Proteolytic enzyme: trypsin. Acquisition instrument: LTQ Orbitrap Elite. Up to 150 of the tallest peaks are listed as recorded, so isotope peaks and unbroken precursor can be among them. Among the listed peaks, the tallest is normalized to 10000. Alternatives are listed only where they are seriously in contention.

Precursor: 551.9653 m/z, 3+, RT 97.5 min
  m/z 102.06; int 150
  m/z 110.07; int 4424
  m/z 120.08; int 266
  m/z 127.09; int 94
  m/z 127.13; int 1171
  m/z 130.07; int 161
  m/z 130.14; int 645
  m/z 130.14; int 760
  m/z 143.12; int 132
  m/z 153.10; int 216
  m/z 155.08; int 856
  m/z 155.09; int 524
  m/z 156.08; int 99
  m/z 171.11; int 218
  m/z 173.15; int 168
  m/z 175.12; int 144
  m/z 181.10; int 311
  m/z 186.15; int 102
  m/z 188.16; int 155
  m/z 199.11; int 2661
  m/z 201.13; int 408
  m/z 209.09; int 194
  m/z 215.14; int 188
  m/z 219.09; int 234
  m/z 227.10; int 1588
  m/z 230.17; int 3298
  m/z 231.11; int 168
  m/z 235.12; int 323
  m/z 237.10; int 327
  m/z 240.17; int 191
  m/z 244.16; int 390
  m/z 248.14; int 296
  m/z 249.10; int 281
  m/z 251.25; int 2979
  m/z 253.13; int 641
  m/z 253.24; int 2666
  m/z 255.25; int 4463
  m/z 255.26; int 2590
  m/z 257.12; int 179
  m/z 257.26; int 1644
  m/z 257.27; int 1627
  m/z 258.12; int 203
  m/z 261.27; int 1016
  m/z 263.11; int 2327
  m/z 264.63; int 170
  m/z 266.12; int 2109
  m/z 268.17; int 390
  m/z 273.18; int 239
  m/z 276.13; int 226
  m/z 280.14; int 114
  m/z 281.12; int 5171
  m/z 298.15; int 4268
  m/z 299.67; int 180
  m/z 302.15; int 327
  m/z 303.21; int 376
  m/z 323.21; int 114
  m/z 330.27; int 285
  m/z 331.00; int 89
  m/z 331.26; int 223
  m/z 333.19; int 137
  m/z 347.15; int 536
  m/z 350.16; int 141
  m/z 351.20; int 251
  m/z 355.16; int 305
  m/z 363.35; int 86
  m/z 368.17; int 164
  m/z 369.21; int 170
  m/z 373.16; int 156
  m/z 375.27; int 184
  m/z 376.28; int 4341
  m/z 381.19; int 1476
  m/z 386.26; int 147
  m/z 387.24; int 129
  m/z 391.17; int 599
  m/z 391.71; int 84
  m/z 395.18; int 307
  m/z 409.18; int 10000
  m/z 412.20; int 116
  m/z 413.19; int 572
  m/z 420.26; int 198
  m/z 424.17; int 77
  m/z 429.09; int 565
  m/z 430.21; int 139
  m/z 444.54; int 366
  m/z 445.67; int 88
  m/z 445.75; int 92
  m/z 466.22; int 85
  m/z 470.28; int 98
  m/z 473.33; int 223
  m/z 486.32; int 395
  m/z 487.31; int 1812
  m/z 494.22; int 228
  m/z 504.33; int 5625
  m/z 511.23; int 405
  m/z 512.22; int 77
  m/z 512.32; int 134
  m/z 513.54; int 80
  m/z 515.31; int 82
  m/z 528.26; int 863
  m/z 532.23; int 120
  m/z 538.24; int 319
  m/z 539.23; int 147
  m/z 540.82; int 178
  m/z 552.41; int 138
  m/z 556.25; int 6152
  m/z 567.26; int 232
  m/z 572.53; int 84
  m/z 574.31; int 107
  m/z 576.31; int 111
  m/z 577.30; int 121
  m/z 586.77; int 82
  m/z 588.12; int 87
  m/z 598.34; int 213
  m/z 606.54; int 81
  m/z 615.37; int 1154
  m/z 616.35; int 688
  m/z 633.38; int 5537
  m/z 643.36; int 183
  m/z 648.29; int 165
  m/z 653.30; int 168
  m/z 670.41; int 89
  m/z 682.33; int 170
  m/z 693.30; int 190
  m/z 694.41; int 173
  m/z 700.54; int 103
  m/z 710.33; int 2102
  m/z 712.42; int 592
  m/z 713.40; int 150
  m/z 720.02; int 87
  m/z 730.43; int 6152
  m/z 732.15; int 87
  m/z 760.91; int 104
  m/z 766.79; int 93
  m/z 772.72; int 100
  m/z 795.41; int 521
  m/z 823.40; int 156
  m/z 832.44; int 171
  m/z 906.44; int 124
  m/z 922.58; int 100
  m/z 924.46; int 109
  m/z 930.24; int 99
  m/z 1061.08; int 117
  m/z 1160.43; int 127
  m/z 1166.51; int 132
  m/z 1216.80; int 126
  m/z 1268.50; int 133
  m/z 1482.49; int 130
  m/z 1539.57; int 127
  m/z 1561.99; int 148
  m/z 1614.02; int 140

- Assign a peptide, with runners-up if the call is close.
  [Acetyl]-THQFPGLTPEQK[TMT6plex]
Est. probability: 99%

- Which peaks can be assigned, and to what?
    376.28 y(1)
  504.33 y(2)
  633.38 y(3)
  730.43 y(4)
  281.12 b(2)
  409.18 b(3)
  556.25 b(4)
  653.30 b(5)
  710.33 b(6)
  823.40 b(7)
  924.46 b(8)
  486.32 y(2)-H2O
  487.31 y(2)-NH3
  244.16 y(2)-NH3^2+
  615.37 y(3)-H2O
  616.35 y(3)-NH3
  712.42 y(4)-H2O
  713.40 y(4)-NH3
  540.82 y(8)-H2O^2+
  263.11 b(2)-H2O
  391.17 b(3)-H2O
  538.24 b(4)-H2O
  539.23 b(4)-NH3
  693.30 b(6)-NH3
  906.44 b(8)-H2O
  567.26 b(10)-NH3^2+
  253.13 a(2)
  381.19 a(3)
  528.26 a(4)
  682.33 a(6)
  795.41 a(7)
  127.09 internal PG-CO
  143.12 internal GL-CO
  155.08 internal PG
  171.11 internal GL
  181.10 internal TP-H2O
  199.11 internal TP
  209.09 internal PE-H2O
  215.14 internal LT
  227.10 internal PE
  248.14 internal QF-CO
  266.12 internal HQ
  268.17 internal PGL
  276.13 internal QF
  302.15 internal FPG
  355.16 internal PEQ
  369.21 internal PGLT
  413.19 internal HQF
  430.21 internal QFPG
  102.06 Imm-E
  110.07 Imm-H
  120.08 Imm-F
  230.17 cleaved tag
  127.13 tag reporter
  130.14 tag reporter
  130.14 tag reporter

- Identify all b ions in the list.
  b2, b3, b4, b5, b6, b7 and b8.

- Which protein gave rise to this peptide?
  Fructose-bisphosphate aldolase (A0A3Q2EIU3), residues 2 to 13; the same sequence is also encoded elsewhere (other genes: 1).

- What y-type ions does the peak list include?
  y1, y2, y3 and y4.

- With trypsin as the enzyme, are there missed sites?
  None were missed.